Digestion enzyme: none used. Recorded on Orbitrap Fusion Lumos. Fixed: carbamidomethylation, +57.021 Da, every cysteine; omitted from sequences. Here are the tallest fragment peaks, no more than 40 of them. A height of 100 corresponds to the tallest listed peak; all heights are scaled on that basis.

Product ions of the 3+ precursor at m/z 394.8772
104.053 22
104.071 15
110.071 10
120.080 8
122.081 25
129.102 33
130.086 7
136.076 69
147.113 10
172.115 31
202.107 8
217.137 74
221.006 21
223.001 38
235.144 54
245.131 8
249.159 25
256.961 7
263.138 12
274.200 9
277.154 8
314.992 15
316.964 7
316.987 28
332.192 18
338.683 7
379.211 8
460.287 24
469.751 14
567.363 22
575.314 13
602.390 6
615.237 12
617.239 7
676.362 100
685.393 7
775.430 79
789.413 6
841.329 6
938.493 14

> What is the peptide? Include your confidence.
MIYVTDKGQK [99%]

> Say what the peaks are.
m/z 147.113: y1+
m/z 332.192: y3+
m/z 460.287: y4+
m/z 575.314: y5+
m/z 676.362: y6+
m/z 338.683: y6++
m/z 775.430: y7+
m/z 938.493: y8+
m/z 469.751: y8++
m/z 245.131: b2+
m/z 129.102: y1-H2O+
m/z 130.086: y1-NH3+
m/z 379.211: y7-H2O++
m/z 217.137: a2+
m/z 235.144: int YV-CO
m/z 249.159: int IY-CO
m/z 263.138: int YV
m/z 277.154: int IY
m/z 104.053: M immonium
m/z 136.076: Y immonium

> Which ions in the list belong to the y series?
y1, y3, y4, y5, y6, y7 and y8.

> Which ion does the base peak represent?
Peak at m/z 676.362, assigned y6+: the last 6 residues (TDKGQK), charge 1+.